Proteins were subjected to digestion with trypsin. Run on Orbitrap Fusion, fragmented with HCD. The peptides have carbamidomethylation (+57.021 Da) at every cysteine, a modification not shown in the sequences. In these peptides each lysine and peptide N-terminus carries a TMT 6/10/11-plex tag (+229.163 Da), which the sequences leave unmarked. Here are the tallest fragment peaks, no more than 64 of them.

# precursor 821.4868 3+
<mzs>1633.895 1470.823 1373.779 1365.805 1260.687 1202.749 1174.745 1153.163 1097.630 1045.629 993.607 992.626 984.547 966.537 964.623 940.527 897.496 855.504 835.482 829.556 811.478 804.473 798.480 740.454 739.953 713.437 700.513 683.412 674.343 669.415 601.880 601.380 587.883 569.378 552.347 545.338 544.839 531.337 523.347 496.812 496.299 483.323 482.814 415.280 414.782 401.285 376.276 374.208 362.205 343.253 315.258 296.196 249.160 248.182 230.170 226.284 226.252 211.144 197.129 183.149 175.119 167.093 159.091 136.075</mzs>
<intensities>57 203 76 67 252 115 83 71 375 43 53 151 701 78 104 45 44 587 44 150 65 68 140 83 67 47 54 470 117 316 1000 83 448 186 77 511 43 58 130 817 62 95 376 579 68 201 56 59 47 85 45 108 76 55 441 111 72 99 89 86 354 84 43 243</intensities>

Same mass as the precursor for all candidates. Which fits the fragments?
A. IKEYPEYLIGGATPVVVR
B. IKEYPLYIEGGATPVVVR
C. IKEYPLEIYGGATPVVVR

(B)
Looking at matched b and y ions, we get 15 for A, 23 for B and 18 for C.

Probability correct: 99%
Fragment assignments: 136.075 immonium Y, 175.119 y1, 183.149 int(PL-CO), 197.129 int(PV), 211.144 int(PL), 230.170 whole tag, 296.196 int(PVV), 315.258 a1, 343.253 b1, 374.208 int(YPL), 415.280 b3++, 496.812 b4++, 545.338 b5++, 552.347 y5-NH3, 569.378 y5, 601.880 b6++, 683.412 b7++, 700.513 b2, 739.953 b8++, 740.454 b8++ isotope, 798.480 y8, 804.473 b9++, 829.556 b3, 855.504 y9, 964.623 a4, 966.537 y10-H2O, 984.547 y10, 992.626 b4, 1097.630 y11, 1202.749 b6, 1260.687 y12, 1365.805 b7, 1373.779 y13, 1470.823 y14, 1633.895 y15